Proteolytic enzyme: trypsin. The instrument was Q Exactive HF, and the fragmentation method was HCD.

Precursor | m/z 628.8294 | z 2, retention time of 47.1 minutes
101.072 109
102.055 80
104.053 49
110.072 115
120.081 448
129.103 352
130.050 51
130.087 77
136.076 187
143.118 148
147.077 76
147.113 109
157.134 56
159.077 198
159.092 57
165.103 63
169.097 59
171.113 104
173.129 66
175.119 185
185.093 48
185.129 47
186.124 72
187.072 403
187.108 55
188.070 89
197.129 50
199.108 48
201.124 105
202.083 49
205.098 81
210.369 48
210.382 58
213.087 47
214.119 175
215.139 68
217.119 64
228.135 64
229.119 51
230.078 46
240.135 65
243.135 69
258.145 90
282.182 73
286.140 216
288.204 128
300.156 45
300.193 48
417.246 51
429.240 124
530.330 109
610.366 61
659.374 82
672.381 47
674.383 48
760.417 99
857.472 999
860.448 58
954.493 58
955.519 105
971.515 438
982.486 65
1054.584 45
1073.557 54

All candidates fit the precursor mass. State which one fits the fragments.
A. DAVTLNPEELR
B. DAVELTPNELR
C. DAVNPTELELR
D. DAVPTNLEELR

Chosen: C (DAVNPTELELR).

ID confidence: 99%
Interpreted peaks: Imm-E (102.06) | AV-CO internal (143.12) | a2 (159.08) | AV internal (171.11) | y1 (175.12) | VN-CO internal (186.12) | b2 (187.07) | PT internal (199.11) | VN internal (214.12) | EL-CO internal (215.14) | EL internal (243.14) | a3 (258.15) | b3 (286.14) | y2 (288.20) | y3 (417.25) | y7^2 (429.24) | y4 (530.33) | y5 (659.37) | y6 (760.42) | y7 (857.47) | y8-NH3 (954.49) | y8 (971.52)